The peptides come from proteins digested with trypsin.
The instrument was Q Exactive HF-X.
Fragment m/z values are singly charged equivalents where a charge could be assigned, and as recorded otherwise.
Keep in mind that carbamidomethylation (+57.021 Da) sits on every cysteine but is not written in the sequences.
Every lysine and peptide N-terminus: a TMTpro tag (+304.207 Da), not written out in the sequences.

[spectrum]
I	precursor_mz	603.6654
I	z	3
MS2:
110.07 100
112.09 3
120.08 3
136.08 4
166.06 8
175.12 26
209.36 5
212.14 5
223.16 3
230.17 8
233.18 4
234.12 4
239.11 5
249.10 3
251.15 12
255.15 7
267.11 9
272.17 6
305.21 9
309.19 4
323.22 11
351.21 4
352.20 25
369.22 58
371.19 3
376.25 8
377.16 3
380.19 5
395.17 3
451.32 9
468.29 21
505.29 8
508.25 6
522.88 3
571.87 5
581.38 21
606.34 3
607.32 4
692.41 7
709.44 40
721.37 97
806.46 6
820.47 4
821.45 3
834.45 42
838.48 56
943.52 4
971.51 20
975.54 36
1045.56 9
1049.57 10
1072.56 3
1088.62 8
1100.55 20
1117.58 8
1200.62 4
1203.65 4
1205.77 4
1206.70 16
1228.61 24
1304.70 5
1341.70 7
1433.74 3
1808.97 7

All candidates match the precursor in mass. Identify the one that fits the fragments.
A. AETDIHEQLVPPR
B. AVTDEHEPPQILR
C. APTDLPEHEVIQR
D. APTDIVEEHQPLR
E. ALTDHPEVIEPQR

Which one? A, AETDIHEQLVPPR. Matched b and y ions: 21 for A, 3 for B, 3 for C, 3 for D and 3 for E.

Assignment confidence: very high, 99%
Peak assignments:
- imm(H), 110.07
- imm(R-NH3), 112.09
- y(1), 175.12
- int(IH-CO), 223.16
- int(HE-CO), 239.11
- int(HE-H2O), 249.10
- int(IH), 251.15
- y(2)-NH3, 255.15
- int(HE), 267.11
- y(2), 272.17
- whole tag, 305.21
- y(3)-H2O, 351.21
- y(3)-NH3, 352.20
- y(3), 369.22
- int(EQL), 371.19
- b(1), 376.25
- int(HEQ-H2O), 377.16
- int(IHE), 380.19
- int(HEQ), 395.17
- y(4), 468.29
- b(2), 505.29
- int(IHEQ), 508.25
- y(5), 581.38
- b(3), 606.34
- y(6)-NH3, 692.41
- y(6), 709.44
- b(4), 721.37
- a(5), 806.46
- y(7)-H2O, 820.47
- y(7)-NH3, 821.45
- b(5), 834.45
- y(7), 838.48
- a(6), 943.52
- b(6), 971.51
- y(8), 975.54
- a(7), 1072.56
- y(9), 1088.62
- b(7), 1100.55
- a(8), 1200.62
- y(10), 1203.65
- b(8), 1228.61
- y(11), 1304.70
- b(9), 1341.70
- y(12), 1433.74
- prec, 1808.97